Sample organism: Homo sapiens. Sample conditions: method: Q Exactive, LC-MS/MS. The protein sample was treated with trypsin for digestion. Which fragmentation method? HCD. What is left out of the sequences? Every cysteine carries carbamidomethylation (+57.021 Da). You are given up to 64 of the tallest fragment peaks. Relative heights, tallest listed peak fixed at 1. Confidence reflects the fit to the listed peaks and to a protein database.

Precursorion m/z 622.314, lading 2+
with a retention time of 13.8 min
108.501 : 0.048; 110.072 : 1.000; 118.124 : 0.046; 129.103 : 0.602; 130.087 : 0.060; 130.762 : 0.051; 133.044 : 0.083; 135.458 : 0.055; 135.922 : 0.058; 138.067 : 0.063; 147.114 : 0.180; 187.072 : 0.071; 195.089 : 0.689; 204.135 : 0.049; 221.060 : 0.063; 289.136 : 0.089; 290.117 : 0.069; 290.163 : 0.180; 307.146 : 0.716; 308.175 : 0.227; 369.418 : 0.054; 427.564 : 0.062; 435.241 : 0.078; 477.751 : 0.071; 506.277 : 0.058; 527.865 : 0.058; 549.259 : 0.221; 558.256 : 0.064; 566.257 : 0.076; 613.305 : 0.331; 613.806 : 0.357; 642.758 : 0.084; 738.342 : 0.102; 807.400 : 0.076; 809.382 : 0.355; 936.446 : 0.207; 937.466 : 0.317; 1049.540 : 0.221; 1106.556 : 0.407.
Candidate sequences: {"HGLEETAAKCK": "very high"}
Mods: only the fixed ones; Calculated monoisotopic mass: 1242.6027 Da; Matched intensity: 88%; Backbone bonds with an ion: 9 of 10; Order not fixed by the main ion series: T6-A7
Fragment matches:
| m/z | ion |
|---|---|
| 147.114 | y1 |
| 307.146 | y2 |
| 435.241 | y3 |
| 506.277 | y4 |
| 807.400 | y7 |
| 936.446 | y8 |
| 1049.540 | y9 |
| 1106.556 | y10 |
| 195.089 | b2 |
| 308.175 | b3 |
| 566.257 | b5 |
| 738.342 | b7 |
| 809.382 | b8 |
| 937.466 | b9 |
| 549.259 | b10²⁺ |
| 129.103 | y1-H2O |
| 130.087 | y1-NH3 |
| 289.136 | y2-H2O |
| 290.117 | y2-NH3 |
| 290.163 | b3-H2O |
| 613.305 | parent-H2O²⁺ |
| 613.806 | parent-NH3²⁺ |
| 110.072 | imm(H) |
| 133.044 | imm(C(cam)) |